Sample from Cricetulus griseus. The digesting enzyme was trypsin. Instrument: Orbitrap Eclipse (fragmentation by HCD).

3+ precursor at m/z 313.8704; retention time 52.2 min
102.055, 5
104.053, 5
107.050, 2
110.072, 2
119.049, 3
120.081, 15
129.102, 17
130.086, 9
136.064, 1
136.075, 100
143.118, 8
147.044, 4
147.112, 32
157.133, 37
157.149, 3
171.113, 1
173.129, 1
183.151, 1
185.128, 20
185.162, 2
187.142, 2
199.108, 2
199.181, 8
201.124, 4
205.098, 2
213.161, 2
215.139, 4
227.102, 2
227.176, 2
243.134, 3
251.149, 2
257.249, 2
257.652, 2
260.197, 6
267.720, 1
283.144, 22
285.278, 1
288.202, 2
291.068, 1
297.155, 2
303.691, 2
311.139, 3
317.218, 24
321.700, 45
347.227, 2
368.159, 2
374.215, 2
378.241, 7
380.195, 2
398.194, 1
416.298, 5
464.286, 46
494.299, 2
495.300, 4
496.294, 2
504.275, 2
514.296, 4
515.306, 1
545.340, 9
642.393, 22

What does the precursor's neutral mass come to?
938.589 Da, from (m/z − 1.00728) × 3.

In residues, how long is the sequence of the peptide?
Number of residues: 8.

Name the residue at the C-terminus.
Lysine, K.

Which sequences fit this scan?
ALLPELRK
ID confidence: 0.95

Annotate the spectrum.
102.06 Imm-E | 129.10 y1-H2O | 130.09 y1-NH3 | 147.11 y1 | 157.13 a2 | 185.13 b2 | 321.70 y5^2+ | 378.24 y6^2+ | 416.30 y3 | 545.34 y4 | 642.39 y5

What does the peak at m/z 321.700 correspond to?
Identity of m/z 321.700: y5^2+ - the last 5 residues (PELRK), charge 2+.

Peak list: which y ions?
y1, y3, y4, y5 and y6.